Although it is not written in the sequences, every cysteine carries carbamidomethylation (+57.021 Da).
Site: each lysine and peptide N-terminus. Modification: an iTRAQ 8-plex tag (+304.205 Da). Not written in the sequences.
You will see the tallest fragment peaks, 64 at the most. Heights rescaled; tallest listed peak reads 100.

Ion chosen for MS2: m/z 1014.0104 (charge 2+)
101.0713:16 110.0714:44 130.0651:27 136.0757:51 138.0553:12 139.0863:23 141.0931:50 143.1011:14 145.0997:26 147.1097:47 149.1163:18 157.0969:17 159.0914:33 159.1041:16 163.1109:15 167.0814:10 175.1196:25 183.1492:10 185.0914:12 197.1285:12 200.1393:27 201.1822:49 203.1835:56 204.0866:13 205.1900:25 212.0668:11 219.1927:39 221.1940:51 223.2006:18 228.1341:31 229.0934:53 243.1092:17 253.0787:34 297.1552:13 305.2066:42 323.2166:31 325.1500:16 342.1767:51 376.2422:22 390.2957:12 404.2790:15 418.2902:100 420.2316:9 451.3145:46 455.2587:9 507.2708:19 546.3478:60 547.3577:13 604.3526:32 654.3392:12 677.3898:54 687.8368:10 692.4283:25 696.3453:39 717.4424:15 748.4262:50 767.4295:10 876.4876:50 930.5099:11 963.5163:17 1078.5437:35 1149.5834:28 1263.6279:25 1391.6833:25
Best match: LQMAQSDANQINNLY
Estimated probability: 99%
Alternatives: n/a
Monoisotopic mass: 2026.0096 Da
Share of listed intensity explained: 32%
Cleavages seen: 10 of 14
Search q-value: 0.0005
Measured neutral mass: 2026.006 Da
Termini: one end was not made by the enzyme
Peak identities:
101.0713 16 imm. Q
110.0714 44 ?
130.0651 27 ?
136.0757 51 imm. Y
138.0553 12 ?
139.0863 23 ?
141.0931 50 ?
143.1011 14 ?
145.0997 26 ?
147.1097 47 ?
149.1163 18 ?
157.0969 17 ?
159.0914 33 ?
159.1041 16 ?
163.1109 15 ?
167.0814 10 ?
175.1196 25 ?
183.1492 10 ?
185.0914 12 ?
197.1285 12 ?
200.1393 27 ?
201.1822 49 ?
203.1835 56 ?
204.0866 13 ?
205.1900 25 ?
212.0668 11 ?
219.1927 39 ?
221.1940 51 ?
223.2006 18 ?
228.1341 31 ?
229.0934 53 ?
243.1092 17 ?
253.0787 34 ?
297.1552 13 ?
305.2066 42 ?
323.2166 31 ?
325.1500 16 ?
342.1767 51 int. INN
376.2422 22 ?
390.2957 12 a1
404.2790 15 ?
418.2902 100 b1
420.2316 9 ?
451.3145 46 ?
455.2587 9 int. INNL
507.2708 19 ?
546.3478 60 b2
547.3577 13 ?
604.3526 32 ?
654.3392 12 ?
677.3898 54 b3
687.8368 10 ?
692.4283 25 ?
696.3453 39 ?
717.4424 15 ?
748.4262 50 b4
767.4295 10 ?
876.4876 50 b5
930.5099 11 ?
963.5163 17 b6
1078.5437 35 b7
1149.5834 28 b8
1263.6279 25 b9
1391.6833 25 b10

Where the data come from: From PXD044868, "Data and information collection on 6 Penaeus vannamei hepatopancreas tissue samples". Sampled organism(s): Penaeus vannamei. Cleaved with trypsin. Spectrometer: Q Exactive HF.